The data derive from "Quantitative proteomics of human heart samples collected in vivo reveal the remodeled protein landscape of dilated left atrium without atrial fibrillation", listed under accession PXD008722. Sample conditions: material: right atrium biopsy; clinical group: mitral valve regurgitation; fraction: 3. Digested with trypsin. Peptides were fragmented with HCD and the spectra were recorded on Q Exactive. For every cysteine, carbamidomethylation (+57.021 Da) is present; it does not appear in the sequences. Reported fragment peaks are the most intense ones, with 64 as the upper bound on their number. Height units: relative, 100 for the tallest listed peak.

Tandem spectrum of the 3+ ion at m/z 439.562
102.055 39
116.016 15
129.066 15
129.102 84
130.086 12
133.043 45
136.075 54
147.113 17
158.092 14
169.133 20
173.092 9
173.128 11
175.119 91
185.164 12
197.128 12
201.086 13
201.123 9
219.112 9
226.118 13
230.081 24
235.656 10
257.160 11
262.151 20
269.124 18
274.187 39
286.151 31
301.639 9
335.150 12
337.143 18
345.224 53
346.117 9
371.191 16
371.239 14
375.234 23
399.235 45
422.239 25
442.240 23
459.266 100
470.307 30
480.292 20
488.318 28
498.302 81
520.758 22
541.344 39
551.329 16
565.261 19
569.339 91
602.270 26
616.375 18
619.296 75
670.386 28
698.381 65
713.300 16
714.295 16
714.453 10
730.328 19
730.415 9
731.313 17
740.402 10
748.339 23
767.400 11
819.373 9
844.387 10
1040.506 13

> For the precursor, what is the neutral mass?
Using (m/z − 1.00728) × 3, the mass is 1315.664 Da.

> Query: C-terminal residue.
R = arginine.

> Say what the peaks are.
175.119 y1 +R; 274.187 y2 +V; 345.224 y3 +A; 459.266 y4 +N; 619.296 y5 +C; 748.339 y6 +E; 819.373 y7 +A; 286.151 b2 +ER; 399.235 b3 +I; 498.302 b4 +V; 569.339 b5 +A; 698.381 b6 +E; 158.092 y1-NH3; 257.160 y2-NH3; 442.240 y4-NH3; 602.270 y5-NH3; 301.639 y5-NH3^2; 730.328 y6-H2O; 731.313 y6-NH3; 269.124 b2-NH3; 480.292 b4-H2O; 551.329 b5-H2O; 102.055 a1; 371.239 a3; 470.307 a4; 541.344 a5; 670.386 a6; 173.092 internal-AE-CO; 201.086 internal-AE; 346.117 internal-CNA; 133.043 immonium C(cam)

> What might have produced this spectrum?
ERIVAECNAVR (high, 99%)

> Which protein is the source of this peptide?
Catenin alpha-1 (CTNNA1, P35221), residues 331 to 341 (not unique: other genes encoding it, 1).

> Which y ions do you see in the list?
y1, y2, y3, y4, y5, y6 and y7.

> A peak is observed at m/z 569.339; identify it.
The m/z 569.339 peak is b5, meaning the first 5 residues (ERIVA), charge 1+.